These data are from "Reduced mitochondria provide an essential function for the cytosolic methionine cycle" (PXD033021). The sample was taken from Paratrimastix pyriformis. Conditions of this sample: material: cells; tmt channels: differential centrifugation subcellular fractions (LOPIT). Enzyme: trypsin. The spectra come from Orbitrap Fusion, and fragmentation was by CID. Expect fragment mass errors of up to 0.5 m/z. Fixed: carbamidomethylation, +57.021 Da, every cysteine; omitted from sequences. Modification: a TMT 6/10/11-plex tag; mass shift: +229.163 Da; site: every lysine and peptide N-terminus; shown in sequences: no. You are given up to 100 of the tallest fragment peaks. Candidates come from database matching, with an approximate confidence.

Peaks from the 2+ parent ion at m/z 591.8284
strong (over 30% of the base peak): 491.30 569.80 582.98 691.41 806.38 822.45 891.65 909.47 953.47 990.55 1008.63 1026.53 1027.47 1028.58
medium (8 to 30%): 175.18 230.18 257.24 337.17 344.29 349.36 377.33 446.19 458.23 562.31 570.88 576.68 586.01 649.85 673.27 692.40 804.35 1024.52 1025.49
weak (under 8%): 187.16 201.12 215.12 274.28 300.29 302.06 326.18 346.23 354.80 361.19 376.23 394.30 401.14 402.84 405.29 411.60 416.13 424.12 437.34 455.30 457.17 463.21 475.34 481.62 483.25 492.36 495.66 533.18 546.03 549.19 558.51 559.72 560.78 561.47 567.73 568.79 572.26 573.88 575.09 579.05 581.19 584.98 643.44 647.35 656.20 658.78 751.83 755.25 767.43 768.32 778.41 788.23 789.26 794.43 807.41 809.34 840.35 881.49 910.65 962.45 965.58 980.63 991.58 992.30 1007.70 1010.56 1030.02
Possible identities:
1) FNVTMSVR (confident, 99%)
Formula: C49[13C]4H88N13[15N]O14S; Mass error: -0.6 ppm; Intensity explained: 46%; Backbone bonds with an ion: 6 of 7; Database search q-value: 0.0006; From protein: Lysine--tRNA ligase (PAPYR_3512, A0ABQ8UMQ7); Neutral mass: 1181.642 Da
Peak assignments: 175.18 = y1, 274.28 = y2, 361.19 = y3, 692.40 = y6, 806.38 = y7, 377.33 = b1, 491.30 = b2, 691.41 = b4, 822.45 = b5, 909.47 = b6, 1008.63 = b7, 257.24 = y2-NH3, 344.29 = y3-NH3, 475.34 = y4-NH3, 572.26 = b3-H2O, 804.35 = b5-H2O, 990.55 = b7-H2O, 349.36 = a1, 463.21 = a2, 562.31 = a3, 794.43 = a5, 582.98 = parent-H2O 2+, 807.41 = y7 M+1, 910.65 = b6 M+1